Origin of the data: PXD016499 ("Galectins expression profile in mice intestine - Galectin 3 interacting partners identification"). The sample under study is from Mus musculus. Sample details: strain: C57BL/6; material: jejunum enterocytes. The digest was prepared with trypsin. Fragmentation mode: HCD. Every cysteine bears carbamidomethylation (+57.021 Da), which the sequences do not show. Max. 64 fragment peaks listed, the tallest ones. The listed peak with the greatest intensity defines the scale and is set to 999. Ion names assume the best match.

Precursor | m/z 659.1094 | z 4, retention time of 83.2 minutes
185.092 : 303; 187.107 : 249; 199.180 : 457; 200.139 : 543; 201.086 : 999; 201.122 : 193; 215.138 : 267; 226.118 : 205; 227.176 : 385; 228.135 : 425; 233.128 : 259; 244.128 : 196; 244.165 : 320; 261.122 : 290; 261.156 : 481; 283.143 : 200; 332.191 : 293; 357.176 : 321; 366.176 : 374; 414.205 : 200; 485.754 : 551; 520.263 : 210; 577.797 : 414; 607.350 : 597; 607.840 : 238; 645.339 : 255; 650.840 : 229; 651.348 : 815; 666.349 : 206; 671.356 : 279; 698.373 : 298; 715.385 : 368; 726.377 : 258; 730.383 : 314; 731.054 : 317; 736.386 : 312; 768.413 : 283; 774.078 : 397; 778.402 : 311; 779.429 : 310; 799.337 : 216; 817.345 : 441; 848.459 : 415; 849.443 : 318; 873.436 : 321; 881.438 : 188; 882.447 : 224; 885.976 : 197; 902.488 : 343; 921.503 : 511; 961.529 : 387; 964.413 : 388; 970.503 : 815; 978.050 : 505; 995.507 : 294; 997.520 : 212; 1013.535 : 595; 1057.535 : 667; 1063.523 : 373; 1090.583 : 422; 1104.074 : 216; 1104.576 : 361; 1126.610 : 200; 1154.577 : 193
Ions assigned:
y2	261.156
y3	332.191
y10^2	607.350
y12^2	715.385
y15^2	885.976
y16^2	921.503
y17^2	978.050
y19^2	1104.074
y19^3	736.386
y20^3	774.078
b2	201.086
b19^3	730.383
y2-NH3	244.128
IN[+0.9840]H internal	366.176
QRE internal	414.205
y19^2 iso1	1104.576
Match: AEIIN[+0.9840]HLADLLTDQREEILLANK (favoured) or AEIINHLADLLTDQREEILLANK as its M+1 isotope (outside chance)
Source protein: Delta-1-pyrroline-5-carboxylate synthase (Aldh18a1, Q9Z110); Protein positions: 386-408; Organism: Mus musculus; Observed mass: 2632.408 Da